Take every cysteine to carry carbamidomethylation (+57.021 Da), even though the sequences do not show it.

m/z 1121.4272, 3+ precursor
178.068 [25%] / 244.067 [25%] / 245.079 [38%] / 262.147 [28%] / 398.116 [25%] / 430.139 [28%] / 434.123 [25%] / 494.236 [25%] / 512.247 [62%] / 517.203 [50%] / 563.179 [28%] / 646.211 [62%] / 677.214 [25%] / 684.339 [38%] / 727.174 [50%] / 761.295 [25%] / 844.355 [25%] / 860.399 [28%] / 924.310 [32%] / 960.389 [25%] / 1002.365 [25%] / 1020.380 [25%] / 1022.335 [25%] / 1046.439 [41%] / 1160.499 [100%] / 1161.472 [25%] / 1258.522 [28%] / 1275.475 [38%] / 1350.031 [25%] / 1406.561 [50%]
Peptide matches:
1) CSADETPVCCCMDVGTIMDNSDCTASYSR [90%]
Error: +5.0 ppm
Intensity explained: 44%
Taxon: Escherichia coli
Measured neutral mass: 3361.260 Da
Fragment ions: 245.079 DE internal, 262.147 y2, 494.236 y4-H2O, 512.247 y4, 563.179 b5, 646.211 b6-H2O, 684.339 y6, 844.355 y7, 1002.365 b9-H2O, 1020.380 b9, 1046.439 y9, 1275.475 y11, 1350.031 y23++

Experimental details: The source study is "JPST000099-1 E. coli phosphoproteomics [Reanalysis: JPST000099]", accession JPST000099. Sample source (organism): Escherichia coli. Conditions of this sample: extract: phosphopeptide enrichment. Digestion was done with trypsin. Recorded on TripleTOF 5600.